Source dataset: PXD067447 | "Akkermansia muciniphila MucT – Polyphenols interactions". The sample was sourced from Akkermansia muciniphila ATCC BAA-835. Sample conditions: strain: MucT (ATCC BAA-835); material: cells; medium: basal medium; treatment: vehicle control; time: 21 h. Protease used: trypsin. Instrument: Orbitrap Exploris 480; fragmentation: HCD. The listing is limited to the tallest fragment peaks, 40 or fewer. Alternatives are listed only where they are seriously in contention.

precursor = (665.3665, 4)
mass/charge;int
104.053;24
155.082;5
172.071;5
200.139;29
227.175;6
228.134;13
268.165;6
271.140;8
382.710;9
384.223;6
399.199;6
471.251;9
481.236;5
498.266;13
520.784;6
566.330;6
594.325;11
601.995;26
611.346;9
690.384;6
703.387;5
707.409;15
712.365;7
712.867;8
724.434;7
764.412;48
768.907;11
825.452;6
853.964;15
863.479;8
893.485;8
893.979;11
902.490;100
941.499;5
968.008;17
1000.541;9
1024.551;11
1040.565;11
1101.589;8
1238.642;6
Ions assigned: y6 764.412, y6++ 382.710, y7 +V 863.479, y8 +H 1000.541, y9 +T 1101.589, y10 +H 1238.642, y12++ +NA 712.365, y13++ +I 768.907, y14++ +L 825.452, y15++ +G 853.964, y16++ +P 902.490, y16+++ 601.995, y17++ +M 968.008, y18++ +L 1024.551, b2 +NL 228.134, b4 +GN 399.199, b5 +V 498.266, b6 +L 611.346, b7 +L 724.434, y16-H2O++ 893.485, y16-NH3++ 893.979, b5-NH3 481.236, b6-NH3 594.325, b7-NH3 707.409, a2 200.139, int(PG) 155.082, int(GN) 172.071, int(LL) 227.175, int(PGL) 268.165, int(GNV) 271.140, int(LGNV) 384.223, int(PGLINA) 566.330, imm. M 104.053, y12++ isotope 712.867
Peptide call: NLGNVLLMPGLINAHTHVPMTFLR
Confidence: very high
PTMs: none; Error: +2.7 ppm; Share of listed intensity explained: 92%; Cleavages seen: 15 of 23; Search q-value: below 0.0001; From protein: Amidohydrolase (Amuc_1688, B2UM62); Location: 57-80; Protein's organism: Akkermansia muciniphila; Order not fixed by the main ion series: N1-L2, G3-N4, N13-A14, P19-R24